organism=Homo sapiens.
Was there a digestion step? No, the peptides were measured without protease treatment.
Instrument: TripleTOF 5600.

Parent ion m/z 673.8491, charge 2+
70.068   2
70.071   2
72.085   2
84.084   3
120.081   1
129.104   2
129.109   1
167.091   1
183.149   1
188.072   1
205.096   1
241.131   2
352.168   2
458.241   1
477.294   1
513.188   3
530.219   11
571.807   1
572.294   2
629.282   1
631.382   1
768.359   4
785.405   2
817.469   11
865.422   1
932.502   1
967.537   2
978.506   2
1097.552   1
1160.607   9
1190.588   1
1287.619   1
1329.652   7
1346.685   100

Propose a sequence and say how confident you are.
REEDVRPIFW - confident

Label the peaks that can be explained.
205.096,y(1)
352.168,y(2)
817.469,y(6)
932.502,y(7)
1190.588,y(9)
530.219,b(4)
629.282,b(5)
785.405,b(6)
571.807,b(9)(2+)
458.241,y(7)-NH3(2+)
513.188,b(4)-NH3
768.359,b(6)-NH3
865.422,b(7)-NH3
978.506,b(8)-NH3
1346.685,precursor
70.068,Imm-P
120.081,Imm-F

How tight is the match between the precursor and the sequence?
The calculated m/z is 673.8462, so the error is +4.3 ppm.

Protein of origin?
Methylenetetrahydrofolate reductase (NADPH) (MTHFR, P42898), residues 358 to 367.

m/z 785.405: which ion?
m/z 785.405 is due to b(6), that is, the first 6 residues (REEDVR), charge 1+.

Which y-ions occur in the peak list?
y1, y2, y6, y7 and y9.